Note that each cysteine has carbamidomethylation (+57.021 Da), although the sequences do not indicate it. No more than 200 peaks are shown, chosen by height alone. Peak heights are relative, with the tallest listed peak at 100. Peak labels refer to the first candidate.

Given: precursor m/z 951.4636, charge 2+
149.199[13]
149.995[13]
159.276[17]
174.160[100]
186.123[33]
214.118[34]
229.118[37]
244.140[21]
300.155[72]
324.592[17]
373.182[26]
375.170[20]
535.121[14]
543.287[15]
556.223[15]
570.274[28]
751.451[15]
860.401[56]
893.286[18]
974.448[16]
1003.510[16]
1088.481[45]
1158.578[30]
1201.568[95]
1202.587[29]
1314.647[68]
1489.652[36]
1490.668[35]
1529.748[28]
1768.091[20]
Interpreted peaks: 860.401 y8, 974.448 y9 +N, 1088.481 y10 +N, 1201.568 y11 +I, 1314.647 y12 +I, 214.118 b2 +NV, 570.274 b5-H2O, 186.123 a2, 375.170 CTL internal, 556.223 PEVDD internal
Top candidate: NVCTLIINNPEVDDTGK
Confidence: probable
PTMs: only the fixed ones
Monoisotopic mass: 1900.9200 Da
Error: -3.9 ppm
Share of listed intensity explained: 42%
Cleavages seen: 6 of 16
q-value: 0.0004
Protein match: Twitchin (unc-22, Q23551)
Residues: 1182-1198

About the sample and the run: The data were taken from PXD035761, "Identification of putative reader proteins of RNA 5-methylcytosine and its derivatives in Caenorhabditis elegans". The sample derives from Caenorhabditis elegans. The sample: material: whole worm lysate, RNA bait pulldown; time: gravid adult; medium: NGM plates with E. coli HB101. Protein digestion was performed with trypsin. Acquisition was done on Q Exactive. These are deconvoluted peaks, so an ion of higher charge, the precursor included, can appear at its 1+ m/z.